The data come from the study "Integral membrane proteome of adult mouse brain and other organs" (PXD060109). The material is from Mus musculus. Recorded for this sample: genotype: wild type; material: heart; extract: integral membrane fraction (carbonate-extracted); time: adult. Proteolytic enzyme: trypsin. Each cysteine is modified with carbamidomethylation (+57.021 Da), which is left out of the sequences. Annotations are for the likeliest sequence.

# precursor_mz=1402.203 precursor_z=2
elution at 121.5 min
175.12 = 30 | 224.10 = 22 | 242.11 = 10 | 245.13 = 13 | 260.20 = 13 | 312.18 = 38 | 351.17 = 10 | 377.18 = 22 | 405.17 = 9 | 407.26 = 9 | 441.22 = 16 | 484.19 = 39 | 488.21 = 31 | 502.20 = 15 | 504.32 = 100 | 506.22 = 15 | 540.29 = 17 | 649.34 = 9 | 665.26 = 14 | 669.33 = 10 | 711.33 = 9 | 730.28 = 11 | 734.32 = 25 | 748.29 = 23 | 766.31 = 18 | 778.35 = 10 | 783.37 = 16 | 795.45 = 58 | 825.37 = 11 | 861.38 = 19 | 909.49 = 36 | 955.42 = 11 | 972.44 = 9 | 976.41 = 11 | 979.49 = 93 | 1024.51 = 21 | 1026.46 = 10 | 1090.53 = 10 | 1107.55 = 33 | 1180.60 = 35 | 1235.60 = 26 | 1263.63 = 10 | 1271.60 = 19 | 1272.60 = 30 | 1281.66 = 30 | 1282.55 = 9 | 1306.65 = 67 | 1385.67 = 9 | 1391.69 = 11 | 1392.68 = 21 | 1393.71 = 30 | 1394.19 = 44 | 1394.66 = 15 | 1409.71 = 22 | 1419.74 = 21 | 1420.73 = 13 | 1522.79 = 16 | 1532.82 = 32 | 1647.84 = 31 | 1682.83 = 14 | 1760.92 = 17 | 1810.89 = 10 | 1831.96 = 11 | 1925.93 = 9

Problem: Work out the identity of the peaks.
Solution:
175.12	y1
312.18	y2
351.17	b3-H2O
441.22	y3
540.29	y4
669.33	y5
711.33	b6
783.37	y6
825.37	b7
955.42	b8-NH3
972.44	b8
979.49	y8
1026.46	b9-NH3
1090.53	y9-NH3
1107.55	y9
1235.60	y10
1271.60	b11
1306.65	y11
1393.71	p-NH3++
1419.74	y12
1532.82	y13
1647.84	y14
1760.92	y15
1831.96	y16

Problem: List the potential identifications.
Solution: (pyro)-QKEVNENFAIDLIAQQPVNEVEHR
Certainty: 99%